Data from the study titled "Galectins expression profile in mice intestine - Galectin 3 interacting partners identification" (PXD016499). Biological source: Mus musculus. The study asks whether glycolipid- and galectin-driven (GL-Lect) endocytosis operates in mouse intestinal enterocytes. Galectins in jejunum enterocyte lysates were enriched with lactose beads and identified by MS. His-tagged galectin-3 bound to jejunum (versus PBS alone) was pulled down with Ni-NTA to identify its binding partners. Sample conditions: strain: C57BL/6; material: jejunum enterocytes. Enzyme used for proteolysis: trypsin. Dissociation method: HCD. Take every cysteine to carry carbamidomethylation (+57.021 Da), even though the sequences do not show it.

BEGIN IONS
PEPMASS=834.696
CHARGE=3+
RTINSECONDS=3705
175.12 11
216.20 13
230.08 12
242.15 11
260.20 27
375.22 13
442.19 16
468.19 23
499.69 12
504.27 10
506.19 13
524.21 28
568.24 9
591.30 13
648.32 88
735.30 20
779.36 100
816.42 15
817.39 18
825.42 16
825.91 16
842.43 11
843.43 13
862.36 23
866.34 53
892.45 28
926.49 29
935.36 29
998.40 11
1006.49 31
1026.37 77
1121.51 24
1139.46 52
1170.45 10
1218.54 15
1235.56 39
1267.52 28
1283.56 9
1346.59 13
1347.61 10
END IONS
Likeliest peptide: (+26)-DGTSHPNMCLQNDNLMGSEDLK, favoured
Precursor neutral mass: 2501.066 Da
Assignments: 230.08: internal ND, 242.15: internal LQ, 260.20: y2, 375.22: y3, 506.19: b5-H2O, 524.21: b5, 591.30: y5, 648.32: y6, 735.30: b7, 779.36: y7, 862.36: b15^2, 866.34: b8, 892.45: y8, 1006.49: y9, 1026.37: b9, 1121.51: y10, 1139.46: b10, 1235.56: y11, 1267.52: b11, 1346.59: y12-NH3